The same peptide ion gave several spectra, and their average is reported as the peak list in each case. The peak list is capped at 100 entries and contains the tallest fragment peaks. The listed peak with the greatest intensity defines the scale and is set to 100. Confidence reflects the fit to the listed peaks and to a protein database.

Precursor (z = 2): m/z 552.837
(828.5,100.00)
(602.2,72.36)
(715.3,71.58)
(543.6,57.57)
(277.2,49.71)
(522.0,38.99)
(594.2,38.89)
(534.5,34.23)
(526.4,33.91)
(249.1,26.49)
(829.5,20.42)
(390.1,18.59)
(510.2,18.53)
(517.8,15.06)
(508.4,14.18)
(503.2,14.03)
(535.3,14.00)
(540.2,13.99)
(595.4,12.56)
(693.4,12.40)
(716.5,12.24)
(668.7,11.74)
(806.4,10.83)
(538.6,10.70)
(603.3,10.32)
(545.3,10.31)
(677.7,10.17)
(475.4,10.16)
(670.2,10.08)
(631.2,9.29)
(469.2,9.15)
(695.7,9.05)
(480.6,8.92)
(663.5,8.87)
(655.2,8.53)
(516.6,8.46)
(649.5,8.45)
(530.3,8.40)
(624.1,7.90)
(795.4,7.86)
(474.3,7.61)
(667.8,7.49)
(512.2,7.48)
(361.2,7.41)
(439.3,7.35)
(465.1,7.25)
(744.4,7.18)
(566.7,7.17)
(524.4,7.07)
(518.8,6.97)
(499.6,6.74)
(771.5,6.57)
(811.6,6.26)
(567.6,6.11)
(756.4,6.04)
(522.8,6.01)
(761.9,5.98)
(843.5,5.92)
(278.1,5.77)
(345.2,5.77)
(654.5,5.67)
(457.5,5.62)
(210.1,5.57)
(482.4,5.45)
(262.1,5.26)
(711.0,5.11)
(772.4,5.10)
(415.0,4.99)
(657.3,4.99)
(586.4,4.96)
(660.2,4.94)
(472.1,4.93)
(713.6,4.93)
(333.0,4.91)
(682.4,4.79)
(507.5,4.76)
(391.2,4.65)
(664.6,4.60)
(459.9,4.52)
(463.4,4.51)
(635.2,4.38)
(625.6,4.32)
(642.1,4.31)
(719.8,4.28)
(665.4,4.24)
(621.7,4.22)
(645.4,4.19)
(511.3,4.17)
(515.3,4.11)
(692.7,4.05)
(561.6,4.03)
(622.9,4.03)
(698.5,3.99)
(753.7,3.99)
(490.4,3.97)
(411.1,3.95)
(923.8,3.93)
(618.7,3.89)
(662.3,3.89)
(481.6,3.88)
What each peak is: {"249.1": "a2", "262.1": "y2", "277.2": "b2", "361.2": "y3", "390.1": "b3", "391.2": "b3 isotope", "474.3": "y4", "503.2": "b4", "543.6": "precursor-H2O 2+", "545.3": "y5", "602.2": "y6", "603.3": "y6 isotope", "631.2": "b6", "715.3": "y7", "744.4": "b7", "828.5": "y8", "829.5": "y8 isotope", "843.5": "b8"}
Match: IYIIGAIVDK (0.99)
Mods: none; Calculated monoisotopic mass: 1103.6590 Da; Intensity explained: 42%; Bond coverage: 7 of 9; Protein: tRNA (guanine(9)-N1)-methyltransferase (trm10, O14214); Residues: 199-208; Taxon: Schizosaccharomyces pombe; Order not shown by the fragments: I1-Y2, D9-K10

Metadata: The sample derives from Schizosaccharomyces pombe. Dissociation method: CID. Fragment masses are of low resolution, good to about 0.5 m/z.